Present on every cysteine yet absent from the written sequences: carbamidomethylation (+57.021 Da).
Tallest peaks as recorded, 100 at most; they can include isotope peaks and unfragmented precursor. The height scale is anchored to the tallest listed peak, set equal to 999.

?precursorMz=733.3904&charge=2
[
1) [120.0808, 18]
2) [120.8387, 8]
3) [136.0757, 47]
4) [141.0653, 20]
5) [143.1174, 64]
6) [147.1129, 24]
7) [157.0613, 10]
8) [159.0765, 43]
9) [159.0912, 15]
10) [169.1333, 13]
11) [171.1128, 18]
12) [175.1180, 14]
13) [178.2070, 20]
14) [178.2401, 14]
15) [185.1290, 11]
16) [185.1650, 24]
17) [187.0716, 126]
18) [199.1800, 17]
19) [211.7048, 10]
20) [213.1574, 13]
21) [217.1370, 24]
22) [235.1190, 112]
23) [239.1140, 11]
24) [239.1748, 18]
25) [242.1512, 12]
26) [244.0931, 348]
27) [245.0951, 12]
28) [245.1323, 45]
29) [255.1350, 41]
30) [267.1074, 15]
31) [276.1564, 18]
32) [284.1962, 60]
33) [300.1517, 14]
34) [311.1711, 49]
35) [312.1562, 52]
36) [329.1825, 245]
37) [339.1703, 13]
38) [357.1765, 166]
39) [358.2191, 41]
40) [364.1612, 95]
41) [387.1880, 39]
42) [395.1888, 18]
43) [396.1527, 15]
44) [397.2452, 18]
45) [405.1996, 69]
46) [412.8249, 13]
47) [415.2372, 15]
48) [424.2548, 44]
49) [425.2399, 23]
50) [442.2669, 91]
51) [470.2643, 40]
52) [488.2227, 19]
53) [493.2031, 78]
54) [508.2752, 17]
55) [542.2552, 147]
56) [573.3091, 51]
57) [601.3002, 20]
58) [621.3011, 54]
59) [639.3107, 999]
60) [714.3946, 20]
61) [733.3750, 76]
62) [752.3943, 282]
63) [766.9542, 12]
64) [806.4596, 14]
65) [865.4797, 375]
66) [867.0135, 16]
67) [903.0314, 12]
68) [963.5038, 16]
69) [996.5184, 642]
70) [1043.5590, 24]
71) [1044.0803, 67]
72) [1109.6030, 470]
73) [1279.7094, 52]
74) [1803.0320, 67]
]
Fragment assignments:
mz,ion
143.12,int GL-CO
147.11,y(1)
159.08,a(2)
171.11,int GL
187.07,b(2)
217.14,int LM-CO
235.12,int PH
239.11,int HE-CO
244.09,b(3)
245.10,b(3) isotope
245.13,int LM
267.11,int HE
276.16,y(2)
284.20,int GLL
329.18,a(4)
339.17,b(4)-H2O
357.18,b(4)
358.22,int LLM
364.16,int PHE
387.19,y(3)-H2O
396.15,int HEE
405.20,y(3)
415.24,int GLLM
442.27,a(5)
470.26,b(5)
493.20,int PHEE
542.26,y(4)
573.31,a(6)
601.30,b(6)
621.30,y(5)-H2O
639.31,y(5)
752.39,y(6)
865.48,y(7)
996.52,y(8)
1109.60,y(9)
1279.71,y(11)
Sequences that fit:
1) GEGLLMLLPHEEK | 99%
Elemental formula: C65H108N16O20S
Calculated monoisotopic mass: 1464.7647 Da
Precursor error: +1.1 ppm
Intensity explained: 84%
Bond coverage: 11 of 12
Precursor neutral mass: 1464.766 Da

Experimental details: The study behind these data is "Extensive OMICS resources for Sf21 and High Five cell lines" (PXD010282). Organisms in this study: Spodoptera frugiperda and Trichoplusia ni. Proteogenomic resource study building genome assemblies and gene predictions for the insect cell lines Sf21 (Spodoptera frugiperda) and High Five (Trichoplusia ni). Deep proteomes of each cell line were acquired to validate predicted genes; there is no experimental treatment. Sample details: strain: High Five; material: cells; extract: tryptic peptides, high pH reversed-phase prefractionated; method: MaxQuant Andromeda peak list, HCD FTMS. Proteolysis was carried out with trypsin. These are deconvoluted peaks, so an ion of higher charge, the precursor included, can appear at its 1+ m/z.